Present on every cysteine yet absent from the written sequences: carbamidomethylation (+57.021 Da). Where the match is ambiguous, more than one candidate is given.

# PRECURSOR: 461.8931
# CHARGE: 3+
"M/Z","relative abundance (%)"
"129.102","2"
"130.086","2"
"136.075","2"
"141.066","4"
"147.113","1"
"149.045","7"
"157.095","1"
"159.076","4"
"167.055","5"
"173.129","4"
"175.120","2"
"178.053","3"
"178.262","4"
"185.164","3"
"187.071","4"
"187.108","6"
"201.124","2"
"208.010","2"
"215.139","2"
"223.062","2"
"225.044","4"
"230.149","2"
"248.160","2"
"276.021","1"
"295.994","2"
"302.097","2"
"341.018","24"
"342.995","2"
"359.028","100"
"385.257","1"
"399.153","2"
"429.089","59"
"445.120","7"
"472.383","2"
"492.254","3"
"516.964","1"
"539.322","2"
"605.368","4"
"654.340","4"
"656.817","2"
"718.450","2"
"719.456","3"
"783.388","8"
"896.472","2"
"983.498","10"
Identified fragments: 147.113 is y1 +K, 539.322 is y4 +YTK, 654.340 is y5 +D, 783.388 is y6 +E, 896.472 is y7 +L, 983.498 is y8 +S, 492.254 is y8^2+, 656.817 is y11^2+ +DDV, 187.071 is b2 +AD, 302.097 is b3 +D, 129.102 is y1-H2O, 130.086 is y1-NH3, 159.076 is a2, 136.075 is immonium Y
Best match: ADDVSLEDYTKK - 90%
Theoretical neutral mass: 1382.6565 Da
Precursor error: +0.7 ppm
Explained intensity: 15%
Backbone bonds with an ion: 9 of 11
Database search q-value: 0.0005
Protein match: Ciz1 zinc finger protein, isoform A (Ciz1, Q9VT61)

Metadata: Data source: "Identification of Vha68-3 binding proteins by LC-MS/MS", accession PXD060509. Source organism: Drosophila melanogaster. The sample: strain: S2 cell line; material: cells; extract: anti-HA immunoprecipitate, in-gel digest. Proteolytic enzyme: trypsin. MS/MS acquired on Orbitrap Fusion Lumos. These are deconvoluted peaks, so an ion of higher charge, the precursor included, can appear at its 1+ m/z.